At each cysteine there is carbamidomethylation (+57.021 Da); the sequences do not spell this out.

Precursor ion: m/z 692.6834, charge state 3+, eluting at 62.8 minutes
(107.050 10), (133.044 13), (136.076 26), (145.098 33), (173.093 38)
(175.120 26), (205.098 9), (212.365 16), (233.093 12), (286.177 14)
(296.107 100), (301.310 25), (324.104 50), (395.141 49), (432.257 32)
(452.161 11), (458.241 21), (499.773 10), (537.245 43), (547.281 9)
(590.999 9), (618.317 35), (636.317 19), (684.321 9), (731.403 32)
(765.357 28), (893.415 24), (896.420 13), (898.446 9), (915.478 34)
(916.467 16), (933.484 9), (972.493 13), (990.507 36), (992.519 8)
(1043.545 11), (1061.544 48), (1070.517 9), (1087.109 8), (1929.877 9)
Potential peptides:
1) TALYLQHNEIQEVGSSMR	probable
Modified residues: none | Molecular formula: C88H142N26O30S | Share of listed intensity explained: 28% | Bonds covered: 8 of 17 | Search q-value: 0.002 | Organism: Homo sapiens | Precursor neutral mass: 2075.028 Da | Peptide ends: one end was not made by the enzyme
Matched peaks: 136.076: immonium Y, 145.098: a2, 173.093: b2, 175.120: y1, 286.177: b3, 537.245: y5, 636.317: y6, 765.357: y7, 893.415: y8, 1070.517: b9

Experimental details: The sample originates from Homo sapiens. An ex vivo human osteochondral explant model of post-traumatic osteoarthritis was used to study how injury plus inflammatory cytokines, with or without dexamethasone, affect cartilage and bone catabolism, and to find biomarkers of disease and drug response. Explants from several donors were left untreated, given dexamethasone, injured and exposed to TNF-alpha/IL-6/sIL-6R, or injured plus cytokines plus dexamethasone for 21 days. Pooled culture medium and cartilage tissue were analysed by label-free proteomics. Recorded for this sample: material: articular cartilage; clinical group: normal (Collins grade 0-1); treatment: no treatment; time: 21 days culture; medium: low-glucose phenol red-free DMEM. Digest: trypsin. Spectra were recorded on Q Exactive HF-X using HCD fragmentation.